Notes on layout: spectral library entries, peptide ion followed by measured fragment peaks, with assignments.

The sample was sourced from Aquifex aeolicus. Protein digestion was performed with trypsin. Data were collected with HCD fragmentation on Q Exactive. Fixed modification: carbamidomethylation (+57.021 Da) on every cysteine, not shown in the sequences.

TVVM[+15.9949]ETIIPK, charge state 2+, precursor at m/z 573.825
173.129;100 "a(2)+"
201.124;62 "b(2)+"
899.418;60
244.166;51 "y(2)+"
568.284;50
219.149;48
946.530;34 "y(8)+"
703.343;33
567.947;32
568.616;28
700.419;27 "y(6)+"
847.460;27 "y(7)+"
898.409;25
737.226;21
562.285;20
357.249;20 "y(3)+"
175.119;20
882.539;19
855.744;19
226.120;18
773.477;18
254.587;18
902.178;18
155.081;17
517.614;17
295.343;15
How sure: 0.99

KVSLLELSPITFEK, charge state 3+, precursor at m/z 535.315
299.061;100
734.407;49 "y(6)+"
670.413;33 "b(6)+"
367.707;26 "y(6)++"
415.037;26
524.271;22 "y(4)+"
251.103;18
821.440;16 "y(7)+"
167.055;14
359.029;13
503.104;13
783.505;12 "b(7)+"
183.149;11
630.358;11
239.094;11
175.119;10
637.354;9 "y(5)+"
201.123;9
243.134;9
199.181;8
541.372;8 "b(5)+"
281.050;8
501.317;7
445.250;7
443.248;7 "int. SLLE"
687.387;7
423.225;7 "y(3)+"
558.336;7
805.446;7
784.498;6
215.139;6
249.160;6
428.286;6 "b(4)+"
344.976;6
211.144;6 "b(2)-NH3+"
223.063;6
346.183;5
228.134;5
312.190;5 "int. PIT"
749.387;5
763.393;5
258.145;5 "y(2)-H2O+"
276.155;5 "y(2)+"
187.144;4
411.224;4 "y(7)++"
388.230;4
200.139;4
652.401;4 "b(6)-H2O+"
870.533;4 "b(8)+"
279.098;4
762.885;4
277.155;4
289.161;4
677.387;4
822.455;4
743.438;3
716.404;3 "y(6)-H2O+"
862.478;3
564.321;3
648.310;3
692.362;3
227.175;3
157.097;3
1284.675;3
How sure: 0.99